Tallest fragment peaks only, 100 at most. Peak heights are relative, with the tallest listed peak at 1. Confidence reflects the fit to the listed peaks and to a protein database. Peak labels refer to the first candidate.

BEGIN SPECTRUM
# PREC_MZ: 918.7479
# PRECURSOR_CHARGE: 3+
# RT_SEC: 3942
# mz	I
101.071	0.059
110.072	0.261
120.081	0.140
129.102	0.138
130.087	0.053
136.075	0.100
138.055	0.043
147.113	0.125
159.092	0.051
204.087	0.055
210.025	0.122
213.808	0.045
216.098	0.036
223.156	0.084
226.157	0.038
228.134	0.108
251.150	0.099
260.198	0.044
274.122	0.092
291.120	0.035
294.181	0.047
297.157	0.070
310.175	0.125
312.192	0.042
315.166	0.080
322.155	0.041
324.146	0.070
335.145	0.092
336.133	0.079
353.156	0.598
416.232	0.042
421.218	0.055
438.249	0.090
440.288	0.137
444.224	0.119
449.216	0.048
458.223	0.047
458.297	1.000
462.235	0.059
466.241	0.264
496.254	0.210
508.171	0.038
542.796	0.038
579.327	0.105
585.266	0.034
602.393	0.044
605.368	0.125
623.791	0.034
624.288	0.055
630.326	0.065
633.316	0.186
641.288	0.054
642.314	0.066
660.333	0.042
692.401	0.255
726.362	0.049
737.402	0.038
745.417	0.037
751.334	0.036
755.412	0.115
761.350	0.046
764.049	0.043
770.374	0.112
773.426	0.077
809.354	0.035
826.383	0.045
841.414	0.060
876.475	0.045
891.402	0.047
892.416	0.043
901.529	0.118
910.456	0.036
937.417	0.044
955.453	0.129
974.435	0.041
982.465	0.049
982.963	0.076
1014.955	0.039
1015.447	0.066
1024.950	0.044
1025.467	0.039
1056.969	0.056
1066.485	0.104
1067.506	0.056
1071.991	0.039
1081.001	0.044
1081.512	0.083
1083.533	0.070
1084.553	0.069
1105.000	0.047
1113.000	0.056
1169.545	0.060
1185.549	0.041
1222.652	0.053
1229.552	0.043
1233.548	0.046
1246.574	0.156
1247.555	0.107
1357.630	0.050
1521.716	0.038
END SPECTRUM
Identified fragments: y1 (147.113); y2 (310.175); y3 (496.254); y4 (633.316); y5 (770.374); y6 (841.414); y7 (955.453); y9 (1246.574); y9++ (623.791); y11 (1521.716); y11++ (761.350); b2 (216.098); b3 (353.156); b4 (466.241); b5 (579.327); b6 (726.362); b8 (974.435); y1-H2O (129.102); y1-NH3 (130.087); y8-NH3 (1066.485); y9-NH3 (1229.552); b3-H2O (335.145); b3-NH3 (336.133); b4-NH3 (449.216); a4 (438.249); imm. Q (101.071); imm. H (110.072); imm. F (120.081); imm. Y (136.075); imm. W (159.092)
Sequence: TNHIIM(+15.99)TM(+15.99)GSDFQYQNAHHWYK
How sure: very high, 99%
Other contenders: none
Calculated mass: 2753.2115 Da
Explained intensity: 40%
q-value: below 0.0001
Source protein: alpha-mannosidase (DPMN_035724, A0A9D4M9P2)
Measured neutral mass: 2753.222 Da
Order not fixed by the main ion series: T1-N2, T7-M8, G9-D11, F12-Q13, Y14-Q15

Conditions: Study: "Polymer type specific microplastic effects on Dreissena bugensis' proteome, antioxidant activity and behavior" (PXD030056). Species of origin: Dreissena rostriformis bugensis. The sample: material: digestive gland. Cleavage enzyme: trypsin. The instrument was Q Exactive HF-X.